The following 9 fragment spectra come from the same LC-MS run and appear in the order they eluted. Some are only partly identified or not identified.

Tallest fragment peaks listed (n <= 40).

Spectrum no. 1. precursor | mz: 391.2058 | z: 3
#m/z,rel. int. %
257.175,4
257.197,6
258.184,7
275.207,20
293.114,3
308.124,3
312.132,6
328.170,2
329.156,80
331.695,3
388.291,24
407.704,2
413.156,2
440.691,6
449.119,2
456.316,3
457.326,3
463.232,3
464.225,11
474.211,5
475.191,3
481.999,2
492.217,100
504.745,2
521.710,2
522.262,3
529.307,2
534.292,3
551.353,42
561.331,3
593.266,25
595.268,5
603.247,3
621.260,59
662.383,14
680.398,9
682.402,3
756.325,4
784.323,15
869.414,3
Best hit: RGDYEYIKK (confidence 0.99)
Elemental formula: C53H82N14O16 | Bond coverage: 5 of 8
Marked peaks: 257.197 -> y2-H2O+ | 275.207 -> y2+ | 293.114 -> internal YE | 312.132 -> b3-NH3+ | 329.156 -> b3+ | 331.695 -> y5-H2O++ | 388.291 -> y3+ | 440.691 -> b7-NH3++ | 464.225 -> a4+ | 474.211 -> b4-H2O+ | 475.191 -> b4-NH3+ | 492.217 -> b4+ | 504.745 -> b8-NH3++ | 534.292 -> internal EYIK | 551.353 -> y4+ | 593.266 -> a5+ | 603.247 -> b5-H2O+ | 621.260 -> b5+ | 662.383 -> y5-H2O+ | 680.398 -> y5+ | 756.325 -> a6+ | 784.323 -> b6+

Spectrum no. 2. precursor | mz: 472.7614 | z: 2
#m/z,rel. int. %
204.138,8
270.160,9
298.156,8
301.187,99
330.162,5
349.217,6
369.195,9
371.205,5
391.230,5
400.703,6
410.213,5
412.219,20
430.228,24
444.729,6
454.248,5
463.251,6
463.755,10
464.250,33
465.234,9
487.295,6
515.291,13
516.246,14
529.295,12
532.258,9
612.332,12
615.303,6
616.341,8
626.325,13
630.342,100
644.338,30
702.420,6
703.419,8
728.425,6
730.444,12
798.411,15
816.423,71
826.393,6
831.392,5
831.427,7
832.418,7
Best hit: KWTVEPGK (confidence 0.99)
Elemental formula: C44H69N11O12 | Bond coverage: 6 of 7
Marked peaks: 298.156 -> b2-NH3+ | 301.187 -> y3+ | 330.162 -> internal TVE | 412.219 -> y4-H2O+ | 430.228 -> y4+ | 463.755 -> p-H2O++ | 464.250 -> p-NH3++ | 515.291 -> b4+ | 516.246 -> internal WTVE | 529.295 -> y5+ | 612.332 -> y6-H2O+ | 616.341 -> a5+ | 626.325 -> b5-H2O+ | 630.342 -> y6+ | 644.338 -> b5+ | 798.411 -> b7+ | 816.423 -> y7+

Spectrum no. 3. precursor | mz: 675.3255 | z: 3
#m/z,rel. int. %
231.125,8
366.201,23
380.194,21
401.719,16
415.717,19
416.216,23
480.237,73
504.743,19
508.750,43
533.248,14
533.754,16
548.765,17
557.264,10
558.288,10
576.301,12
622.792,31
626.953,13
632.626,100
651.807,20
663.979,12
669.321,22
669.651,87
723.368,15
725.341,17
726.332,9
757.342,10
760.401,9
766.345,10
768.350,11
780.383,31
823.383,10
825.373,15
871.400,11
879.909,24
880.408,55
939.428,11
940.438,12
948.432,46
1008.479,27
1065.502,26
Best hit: KHNLEHAEGPMGFSNLDK (confidence 0.99)
Elemental formula: C87H134N26O28S | Bond coverage: 13 of 17
Marked peaks: 380.194 -> b6++ | 415.717 -> b7++ | 480.237 -> b8++ | 504.743 -> y9++ | 508.750 -> b9++ | 533.248 -> y10++ | 533.754 -> y10++ isotope | 548.765 -> b10-NH3++ | 558.288 -> y5-H2O+ | 576.301 -> y5+ | 622.792 -> b11++ | 632.626 -> y17+++ | 669.321 -> p-H2O+++ | 669.651 -> p-NH3+++ | 723.368 -> y6+ | 757.342 -> y14-H2O++ | 766.345 -> y14++ | 768.350 -> b14++ | 780.383 -> y7+ | 825.373 -> b15++ | 871.400 -> y16-NH3++ | 879.909 -> y16++ | 939.428 -> b17++ | 948.432 -> y17++ | 1008.479 -> y9+ | 1065.502 -> y10+

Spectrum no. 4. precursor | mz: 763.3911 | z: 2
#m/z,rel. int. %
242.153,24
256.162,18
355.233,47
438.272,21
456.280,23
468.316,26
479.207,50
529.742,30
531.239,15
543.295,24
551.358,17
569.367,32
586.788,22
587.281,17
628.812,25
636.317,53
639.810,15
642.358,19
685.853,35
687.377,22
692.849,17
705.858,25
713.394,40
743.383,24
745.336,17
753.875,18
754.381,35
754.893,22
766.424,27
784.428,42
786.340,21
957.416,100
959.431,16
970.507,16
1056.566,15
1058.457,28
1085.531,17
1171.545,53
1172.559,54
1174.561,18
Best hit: AAVILTPDGHFGDGR (confidence 0.90)
Elemental formula: C67H104N20O21 | Bond coverage: 5 of 14
Marked peaks: 242.153 -> b3+ | 355.233 -> b4+ | 468.316 -> b5+ | 479.207 -> y9++ | 529.742 -> y10++ | 551.358 -> b6-H2O+ | 569.367 -> b6+ | 745.336 -> y7+ | 754.381 -> p-H2O++ | 957.416 -> y9+ | 1058.457 -> y10+ | 1171.545 -> y11+

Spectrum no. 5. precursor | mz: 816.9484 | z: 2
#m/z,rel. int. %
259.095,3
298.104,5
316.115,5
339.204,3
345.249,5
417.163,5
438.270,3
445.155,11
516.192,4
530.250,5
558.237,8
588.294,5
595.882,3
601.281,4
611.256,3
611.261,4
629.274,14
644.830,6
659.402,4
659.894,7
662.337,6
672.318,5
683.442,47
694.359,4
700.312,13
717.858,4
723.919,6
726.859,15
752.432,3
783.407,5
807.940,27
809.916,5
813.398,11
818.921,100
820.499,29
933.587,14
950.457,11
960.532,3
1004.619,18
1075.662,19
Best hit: EGEELAALHPQIVVK (confidence 0.99)
Elemental formula: C73H121N19O23 | Bond coverage: 12 of 14
Marked peaks: 259.095 -> internal EE | 298.104 -> b3-H2O+ | 316.115 -> b3+ | 339.204 -> internal PQI | 345.249 -> y3+ | 417.163 -> a4+ | 438.270 -> internal PQIV | 445.155 -> b4+ | 558.237 -> b5+ | 588.294 -> b11++ | 601.281 -> a6+ | 611.261 -> b6-H2O+ | 629.274 -> b6+ | 644.830 -> b12++ | 659.402 -> y12++ | 672.318 -> a7+ | 683.442 -> y6+ | 694.359 -> b13++ | 700.312 -> b7+ | 723.919 -> y13++ | 752.432 -> y14++ | 807.940 -> p-H2O++ | 813.398 -> b8+ | 820.499 -> y7+ | 933.587 -> y8+ | 950.457 -> b9+ | 1004.619 -> y9+ | 1075.662 -> y10+

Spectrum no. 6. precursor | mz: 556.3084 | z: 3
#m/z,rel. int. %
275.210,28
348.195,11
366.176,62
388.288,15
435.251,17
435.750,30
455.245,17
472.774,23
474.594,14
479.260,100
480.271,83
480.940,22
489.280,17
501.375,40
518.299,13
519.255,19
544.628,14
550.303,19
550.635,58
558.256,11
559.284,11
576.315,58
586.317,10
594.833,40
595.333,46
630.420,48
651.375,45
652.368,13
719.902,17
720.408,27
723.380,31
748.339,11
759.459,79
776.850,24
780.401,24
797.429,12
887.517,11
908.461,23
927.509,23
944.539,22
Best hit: DLHLPFGQEELIKK (confidence 0.99)
Elemental formula: C77H123N19O22 | Bond coverage: 11 of 13
Marked peaks: 275.210 -> y2+ | 366.176 -> b3+ | 388.288 -> y3+ | 435.750 -> y7-NH3++ | 472.774 -> y8++ | 479.260 -> b4+ | 480.271 -> y12+++ | 501.375 -> y4+ | 519.255 -> b9++ | 550.303 -> p-H2O+++ | 550.635 -> p-NH3+++ | 576.315 -> b5+ | 586.317 -> y10-NH3++ | 594.833 -> y10++ | 595.333 -> y10++ isotope | 630.420 -> y5+ | 651.375 -> y11++ | 719.902 -> y12++ | 720.408 -> y12++ isotope | 723.380 -> b6+ | 759.459 -> y6+ | 780.401 -> b7+ | 887.517 -> y7+ | 908.461 -> b8+ | 927.509 -> y8-NH3+ | 944.539 -> y8+

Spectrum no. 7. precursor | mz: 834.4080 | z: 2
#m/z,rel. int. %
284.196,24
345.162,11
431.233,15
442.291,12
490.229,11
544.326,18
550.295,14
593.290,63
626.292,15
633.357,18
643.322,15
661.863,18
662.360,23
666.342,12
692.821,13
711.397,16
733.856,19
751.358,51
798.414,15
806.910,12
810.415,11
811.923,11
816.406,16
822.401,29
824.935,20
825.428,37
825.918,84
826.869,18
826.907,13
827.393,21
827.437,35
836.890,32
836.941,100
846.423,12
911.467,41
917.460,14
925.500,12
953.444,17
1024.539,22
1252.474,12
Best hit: GLLVSNMMASAPEYGK (confidence 0.50); GLLVANM[+15.9949]MASAPEYGK (confidence 0.40)
Marked peaks for the leading candidate: 284.196 -> b3+ | 593.290 -> y5+ | 692.821 -> y13++ | 751.358 -> y7+ | 822.401 -> y8+ | 846.423 -> b8+ | 917.460 -> b9+ | 953.444 -> y9+

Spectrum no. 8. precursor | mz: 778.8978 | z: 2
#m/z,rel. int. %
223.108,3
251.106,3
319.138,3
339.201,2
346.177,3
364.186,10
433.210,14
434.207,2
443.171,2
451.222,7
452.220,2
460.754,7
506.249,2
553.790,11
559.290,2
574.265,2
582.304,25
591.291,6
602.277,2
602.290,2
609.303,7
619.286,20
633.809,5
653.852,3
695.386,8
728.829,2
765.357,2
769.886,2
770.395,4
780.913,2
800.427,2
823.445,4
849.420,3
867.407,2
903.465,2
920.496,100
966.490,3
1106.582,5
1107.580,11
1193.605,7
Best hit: SYLSWPQLPYFR (confidence 0.99)
Elemental formula: C77H105N17O18 | Bond coverage: 7 of 11 | Source protein: Signal peptidase I (lepB, A0AAC9D2T8)
Marked peaks: 223.108 -> a2+ | 251.106 -> b2+ | 339.201 -> internal PQL | 346.177 -> b3-H2O+ | 364.186 -> b3+ | 433.210 -> b4-H2O+ | 451.222 -> b4+ | 460.754 -> y7++ | 553.790 -> y8++ | 582.304 -> y4+ | 619.286 -> b5-H2O+ | 653.852 -> y10++ | 695.386 -> y5+ | 769.886 -> p-H2O++ | 770.395 -> p-NH3++ | 823.445 -> y6+ | 903.465 -> y7-NH3+ | 920.496 -> y7+ | 1106.582 -> y8+ | 1193.605 -> y9+

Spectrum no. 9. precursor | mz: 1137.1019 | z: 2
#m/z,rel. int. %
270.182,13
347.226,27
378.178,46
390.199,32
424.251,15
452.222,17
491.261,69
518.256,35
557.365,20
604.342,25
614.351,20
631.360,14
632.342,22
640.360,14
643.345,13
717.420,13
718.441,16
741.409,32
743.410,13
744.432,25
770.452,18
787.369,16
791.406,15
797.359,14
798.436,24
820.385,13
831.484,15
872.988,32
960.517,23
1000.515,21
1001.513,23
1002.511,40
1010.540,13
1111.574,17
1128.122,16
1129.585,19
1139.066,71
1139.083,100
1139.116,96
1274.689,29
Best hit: GLGETALVGMAPAIANAVFNATGK (confidence 0.60)
Marked peaks: 741.409 -> b8+ | 798.436 -> b9+ | 872.988 -> y18++ | 1000.515 -> b11+ | 1001.513 -> b11+ isotope

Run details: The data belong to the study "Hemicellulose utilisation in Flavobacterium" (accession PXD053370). Sample from Flavobacterium sp. F52. The sample: strain: DSM2064 (UW101); material: whole cells; medium: minimal A medium with xyloglucan. Enzyme used for proteolysis: trypsin. Source instrument: Orbitrap Fusion.